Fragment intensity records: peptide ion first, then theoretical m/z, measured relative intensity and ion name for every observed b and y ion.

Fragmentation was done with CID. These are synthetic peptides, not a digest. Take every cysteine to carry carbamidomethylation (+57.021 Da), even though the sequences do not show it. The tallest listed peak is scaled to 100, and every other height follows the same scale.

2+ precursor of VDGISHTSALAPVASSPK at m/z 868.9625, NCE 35
244.166 1 y2
272.124 1 b3
331.198 4 y3
385.208 1 b4
418.230 4 y4
435.258 1 y9²⁺
472.240 1 b5
489.267 10 y5
491.254 1 b10²⁺
514.293 1 y11²⁺
575.299 1 b12²⁺
588.335 3 y6
609.299 22 b6
624.833 19 b13²⁺
633.346 8 y13²⁺
660.351 1 b14²⁺
676.862 23 y14²⁺
685.388 70 y7
710.347 28 b7
747.383 1 b16²⁺
756.425 52 y8
761.915 100 y16²⁺
795.910 1 b17²⁺
797.379 11 b8
819.428 7 y17²⁺
940.546 32 y10
981.500 27 b10
1027.578 75 y11
1052.537 55 b11
1128.626 69 y12
1149.590 1 b12
1248.658 11 b13
1265.685 20 y13
1319.695 6 b14
1352.717 17 y14
1406.727 5 b15
1465.801 1 y15
1493.759 6 b16

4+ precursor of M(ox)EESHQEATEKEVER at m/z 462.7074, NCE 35
175.119 6 y1
202.119 1 y3²⁺
263.808 1 y6³⁺
266.640 1 y4²⁺
277.085 5 b2
297.491 8 y7³⁺
304.162 5 y2
315.613 4 b5²⁺
321.170 1 y8³⁺
330.687 5 y5²⁺
364.184 2 y9³⁺
379.642 5 b6²⁺
395.209 6 y6²⁺
403.230 12 y3
406.128 8 b3
406.870 10 y10³⁺
439.519 4 b11³⁺
444.164 7 b7²⁺
445.733 23 y7²⁺
452.557 10 y11³⁺
479.682 2 b8²⁺
481.567 100 y12³⁺
493.160 1 b4
515.556 2 b13³⁺
524.581 51 y13³⁺
530.206 3 b9²⁺
532.273 15 y4
545.772 10 y9²⁺
558.570 4 b14³⁺
567.596 27 y14³⁺
594.727 3 b10²⁺
609.802 15 y10²⁺
630.219 10 b5
658.775 2 b11²⁺
660.367 2 y5
678.331 1 y11²⁺
721.847 1 y12²⁺
723.296 1 b12²⁺
758.277 1 b6
772.830 1 b13²⁺
786.368 1 y13²⁺
789.410 1 y6
887.320 1 b7
890.458 1 y7
958.357 1 b8
961.495 1 y8
1059.405 1 b9
1188.447 2 b10

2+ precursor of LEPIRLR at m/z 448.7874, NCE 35
175.119 4 y1
243.134 5 b2
279.198 1 y4²⁺
288.203 2 y2
305.190 1 b5²⁺
327.724 100 y5²⁺
340.187 1 b3
392.245 5 y6²⁺
444.304 1 y3
453.271 1 b4
557.388 1 y4
609.372 2 b5
654.441 16 y5
722.456 4 b6
783.484 1 y6

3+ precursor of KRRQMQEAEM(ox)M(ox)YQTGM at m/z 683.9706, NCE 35
207.080 2 y2
221.156 1 b3²⁺
285.185 1 b4²⁺
285.203 1 b2
308.127 7 y3
436.186 3 y4
441.304 1 b3
479.256 4 b7²⁺
514.775 4 b8²⁺
569.363 2 b4
579.296 18 b9²⁺
599.249 3 y5
652.814 23 b10²⁺
700.404 1 b5
726.331 12 b11²⁺
746.285 2 y6
807.863 29 b12²⁺
828.462 1 b6
871.892 100 b13²⁺
883.354 1 y14²⁺
893.320 3 y7
922.416 15 b14²⁺
950.927 30 b15²⁺
957.505 1 b7
961.405 4 y15²⁺
1022.363 1 y8
1028.542 1 b8
1093.400 1 y9
1157.584 1 b9
1222.443 1 y10
1481.542 1 y12

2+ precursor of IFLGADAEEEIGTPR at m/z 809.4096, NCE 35
261.160 13 b2
272.172 35 y2
373.219 47 y3
374.244 13 b3
401.209 1 y7²⁺
430.241 71 y4
431.265 13 b4
465.730 1 y8²⁺
501.249 1 y9²⁺
502.302 10 b5
543.325 36 y5
558.762 1 y10²⁺
594.281 1 y11²⁺
617.329 13 b6
622.791 2 y12²⁺
672.367 25 y6
679.333 100 y13²⁺
688.366 16 b7
752.868 15 y14²⁺
801.410 35 y7
817.409 5 b8
930.453 44 y8
946.452 14 b9
1001.490 40 y9
1075.494 35 b10
1116.517 61 y10
1187.554 20 y11
1188.578 66 b11
1244.575 70 y12
1245.600 77 b12
1346.647 39 b13
1357.659 25 y13
1443.700 1 b14
1504.728 1 y14

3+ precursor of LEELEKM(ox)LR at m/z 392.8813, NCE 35
175.119 1 y1
218.123 1 y3²⁺
243.134 29 b2
282.170 4 y4²⁺
288.203 2 y2
346.692 2 y5²⁺
371.703 47 b6²⁺
372.177 47 b3
403.234 14 y6²⁺
445.220 1 b7²⁺
467.755 2 y7²⁺
485.261 1 b4
532.276 100 y8²⁺
563.333 3 y4
614.303 1 b5
692.376 2 y5
742.398 1 b6
805.460 1 y6
889.434 1 b7
1002.518 1 b8

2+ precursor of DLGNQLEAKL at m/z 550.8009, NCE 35
229.118 3 b2
260.197 5 y2
286.140 1 b3
287.184 1 y5²⁺
331.234 7 y3
351.213 1 y6²⁺
400.183 1 b4
408.235 1 y7²⁺
460.277 5 y4
485.254 18 b9²⁺
493.287 100 y9²⁺
528.241 3 b5
573.361 4 y5
641.325 3 b6
701.419 2 y6
770.368 7 b7
815.462 2 y7
841.405 14 b8
872.484 16 y8
969.500 4 b9
985.568 1 y9

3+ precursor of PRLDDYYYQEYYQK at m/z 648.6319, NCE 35
184.126 2 b3²⁺
241.640 3 b4²⁺
254.161 3 b2
275.171 13 y2
299.153 11 b5²⁺
301.153 1 y4²⁺
365.674 4 y5²⁺
367.245 9 b3
380.685 4 b6²⁺
429.703 25 y6²⁺
438.235 41 y3
462.217 38 b7²⁺
482.272 9 b4
511.235 69 y7²⁺
543.748 78 b8²⁺
592.767 22 y8²⁺
597.299 18 b5
601.298 53 y4
607.777 55 b9²⁺
672.299 80 b10²⁺
674.298 10 y9²⁺
730.341 91 y5
731.812 47 y10²⁺
753.830 37 b11²⁺
760.362 54 b6
789.325 8 y11²⁺
835.362 34 b12²⁺
858.399 99 y6
899.391 81 b13²⁺
923.426 100 b7
1021.463 45 y7
1086.489 15 b8
1184.526 9 y8
1214.548 3 b9

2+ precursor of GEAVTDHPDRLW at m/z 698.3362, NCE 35
205.097 6 y1
258.108 12 b3
318.181 3 y2
357.177 5 b4
412.214 8 y6²⁺
458.225 9 b5
469.728 6 y7²⁺
474.282 15 y3
520.251 15 y8²⁺
539.749 24 b10²⁺
569.786 18 y9²⁺
573.251 14 b6
589.309 13 y4
596.291 98 b11²⁺
605.304 56 y10²⁺
669.826 12 y11²⁺
686.362 100 y5
710.310 23 b7
807.363 5 b8
823.421 43 y6
922.390 12 b9
938.448 13 y7
1039.496 28 y8
1078.491 3 b10
1138.564 17 y9
1191.575 9 b11
1209.601 3 y10

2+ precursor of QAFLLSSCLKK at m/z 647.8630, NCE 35
200.103 4 b2
275.208 4 y2
318.181 1 y5²⁺
347.171 22 b3
388.292 3 y3
418.239 3 y7²⁺
460.255 8 b4
474.781 5 y8²⁺
548.315 25 y9²⁺
548.323 25 y4
573.340 11 b5
574.810 6 b10²⁺
583.834 13 y10²⁺
635.354 19 y5
660.372 1 b6
722.387 100 y6
747.404 1 b7
835.471 69 y7
907.434 1 b8
948.555 33 y8
1020.518 4 b9
1095.623 30 y9
1148.613 8 b10
1166.660 3 y10

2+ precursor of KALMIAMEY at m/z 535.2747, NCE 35
182.081 32 y1
200.139 1 b2
222.636 1 b4²⁺
279.178 1 b5²⁺
311.124 19 y2
313.223 4 b3
314.696 1 b6²⁺
380.216 1 b7²⁺
442.164 16 y3
444.264 36 b4
444.738 36 b8²⁺
513.201 70 y4
557.348 100 b5
626.285 15 y5
628.385 24 b6
757.326 6 y6
759.426 50 b7
870.410 2 y7
888.468 93 b8
941.447 1 y8

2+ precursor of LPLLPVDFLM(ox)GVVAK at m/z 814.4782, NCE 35
317.218 2 y3
324.228 18 b3
416.287 1 y4
437.312 18 b4
440.752 1 y8²⁺
473.308 2 y5
534.365 1 b5
596.326 7 y11²⁺
620.344 3 y6
633.433 1 b6
652.868 9 y12²⁺
709.410 1 y13²⁺
733.428 1 y7
748.460 3 b7
757.936 7 y14²⁺
880.496 7 y8
895.529 1 b8
995.523 5 y9
1008.613 1 b9
1094.591 3 y10
1155.648 2 b10
1191.644 100 y11
1212.670 1 b11
1304.728 6 y12
1311.738 3 b12
1410.807 2 b13
1417.812 3 y13
1481.844 1 b14
1514.865 1 y14

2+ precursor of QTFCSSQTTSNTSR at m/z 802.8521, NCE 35
230.114 2 b2
262.151 7 y2
363.199 17 y3
377.182 17 b3
447.717 1 y8²⁺
477.242 27 y4
491.233 1 y9²⁺
534.749 1 y10²⁺
537.213 5 b4
564.274 80 y5
614.765 22 y11²⁺
624.245 4 b5
665.321 74 y6
688.299 34 y12²⁺
711.277 5 b6
738.823 3 y13²⁺
766.369 100 y7
839.335 8 b7
894.428 44 y8
940.383 6 b8
981.460 62 y9
1041.431 7 b9
1068.492 71 y10
1128.463 4 b10
1228.522 35 y11
1242.505 5 b11
1343.553 3 b12
1375.591 28 y12
1430.585 3 b13
1476.638 1 y13